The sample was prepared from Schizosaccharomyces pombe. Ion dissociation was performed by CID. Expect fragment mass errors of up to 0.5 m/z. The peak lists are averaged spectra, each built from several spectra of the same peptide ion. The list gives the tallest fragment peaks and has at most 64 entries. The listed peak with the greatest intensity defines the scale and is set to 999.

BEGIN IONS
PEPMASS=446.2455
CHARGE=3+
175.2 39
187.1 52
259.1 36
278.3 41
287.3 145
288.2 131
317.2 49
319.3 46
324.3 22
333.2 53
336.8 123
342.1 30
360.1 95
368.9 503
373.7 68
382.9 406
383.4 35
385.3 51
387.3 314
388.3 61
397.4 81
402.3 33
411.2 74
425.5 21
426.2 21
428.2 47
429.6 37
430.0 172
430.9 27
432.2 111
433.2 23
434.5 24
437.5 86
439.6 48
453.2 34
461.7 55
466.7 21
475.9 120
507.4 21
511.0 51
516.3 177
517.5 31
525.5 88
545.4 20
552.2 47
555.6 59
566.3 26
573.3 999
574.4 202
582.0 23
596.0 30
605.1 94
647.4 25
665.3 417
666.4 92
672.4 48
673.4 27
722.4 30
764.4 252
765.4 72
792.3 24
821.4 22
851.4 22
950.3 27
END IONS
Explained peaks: 175.2 is y1, 287.3 is y5²⁺, 288.2 is y2, 333.2 is b6²⁺, 336.8 is y6²⁺, 382.9 is b7²⁺, 387.3 is y3, 388.3 is y3 M+1, 411.2 is b8²⁺, 475.9 is b9²⁺, 516.3 is y4, 525.5 is b10²⁺, 552.2 is b5, 573.3 is y5, 574.4 is y5 M+1, 665.3 is b6, 666.4 is b6 M+1, 672.4 is y6, 673.4 is y6 M+1, 764.4 is b7, 765.4 is b7 M+1, 821.4 is b8
Proposed peptide: VGHEELVGEVIR
Match confidence: high, 99%
Next best: none in contention
PTMs: none
Matched intensity: 62%
Bonds covered: 7 of 11
Order not fixed by the main ion series: V1-E5